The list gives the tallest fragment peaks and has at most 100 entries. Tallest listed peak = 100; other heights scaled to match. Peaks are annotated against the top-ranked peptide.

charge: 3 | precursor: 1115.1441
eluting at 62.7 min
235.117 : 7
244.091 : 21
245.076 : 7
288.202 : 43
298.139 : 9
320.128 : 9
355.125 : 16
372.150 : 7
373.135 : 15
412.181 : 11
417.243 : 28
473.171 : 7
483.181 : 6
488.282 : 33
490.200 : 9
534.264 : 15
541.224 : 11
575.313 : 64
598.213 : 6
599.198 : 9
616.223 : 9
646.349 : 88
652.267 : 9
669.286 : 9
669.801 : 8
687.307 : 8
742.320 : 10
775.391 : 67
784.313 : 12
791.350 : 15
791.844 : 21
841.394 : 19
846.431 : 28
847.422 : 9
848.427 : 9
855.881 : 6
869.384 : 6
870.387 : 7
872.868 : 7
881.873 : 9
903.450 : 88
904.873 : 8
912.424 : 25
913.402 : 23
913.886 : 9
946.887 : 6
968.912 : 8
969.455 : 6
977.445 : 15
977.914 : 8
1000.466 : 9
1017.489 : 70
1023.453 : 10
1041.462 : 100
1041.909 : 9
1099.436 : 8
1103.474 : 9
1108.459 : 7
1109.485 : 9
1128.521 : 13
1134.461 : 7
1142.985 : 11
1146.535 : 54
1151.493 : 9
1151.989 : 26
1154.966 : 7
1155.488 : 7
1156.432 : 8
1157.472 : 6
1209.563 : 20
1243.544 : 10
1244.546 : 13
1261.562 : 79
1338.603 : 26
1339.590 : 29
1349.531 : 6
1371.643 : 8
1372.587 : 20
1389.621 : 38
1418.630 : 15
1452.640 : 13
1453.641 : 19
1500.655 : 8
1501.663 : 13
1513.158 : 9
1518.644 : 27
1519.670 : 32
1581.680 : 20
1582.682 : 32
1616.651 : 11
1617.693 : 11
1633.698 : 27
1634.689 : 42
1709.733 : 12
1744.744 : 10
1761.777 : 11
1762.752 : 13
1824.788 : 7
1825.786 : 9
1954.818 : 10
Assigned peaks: 235.117 = internal PH, 244.091 = internal EN, 245.076 = internal DE, 288.202 = y2, 298.139 = internal AEP, 320.128 = b3, 355.125 = internal ENE-H2O, 372.150 = internal NEQ, 373.135 = internal ENE, 412.181 = internal PAEN, 417.243 = y3, 488.282 = y4, 490.200 = b5-H2O, 534.264 = internal PHVAE, 541.224 = internal PAENE, 575.313 = y5, 646.349 = y6, 669.286 = internal PAENEQ, 669.801 = b13^2, 742.320 = b7, 775.391 = y7, 791.350 = b15^2, 791.844 = b15^2 M+1, 841.394 = b8, 846.431 = y8, 848.427 = b9-CH4SO, 872.868 = y16-NH3^2, 903.450 = y9, 912.424 = b9, 1000.466 = y10-NH3, 1017.489 = y10, 1023.453 = b10-H2O, 1041.462 = b10, 1128.521 = y11-H2O, 1142.985 = y21-NH3^2, 1146.535 = y11, 1151.493 = y21^2, 1151.989 = y21^2 M+1, 1154.966 = b21-NH3^2, 1209.563 = b12, 1243.544 = y12-H2O, 1244.546 = y12-NH3, 1261.562 = y12, 1338.603 = b13, 1372.587 = y13-NH3, 1389.621 = y13, 1452.640 = b14, 1453.641 = b14 M+1, 1500.655 = y14-H2O, 1501.663 = y14-H2O M+1, 1518.644 = y14, 1581.680 = b15, 1582.682 = b15 M+1, 1616.651 = y15-NH3, 1633.698 = y15, 1634.689 = y15 M+1, 1709.733 = b16, 1744.744 = y16-NH3, 1824.788 = b17, 1825.786 = b17 M+1
Top hit: TAM[Oxidation]STPHVAEPAENEQDEQDENGAEASAELR selected as M+1
Conf.: favoured
Could also be: TAM[Oxidation]STPHVAEPAENEQ[Deamidated]DEQDENGAEASAELR, outside chance
Deamidation and a 13C precursor both add about 1 Da.

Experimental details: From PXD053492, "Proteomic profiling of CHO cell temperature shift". The sample was sourced from Cricetulus griseus. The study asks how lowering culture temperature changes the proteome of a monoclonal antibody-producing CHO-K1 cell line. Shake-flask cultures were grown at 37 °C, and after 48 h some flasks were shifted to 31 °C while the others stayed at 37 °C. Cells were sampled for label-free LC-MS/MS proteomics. Recorded for this sample: strain: CHO-K1 (monoclonal antibody producing); material: cells; medium: SFM-II; treatment: temperature shift to 31 °C. Protease: trypsin. Setup: Orbitrap Eclipse, HCD.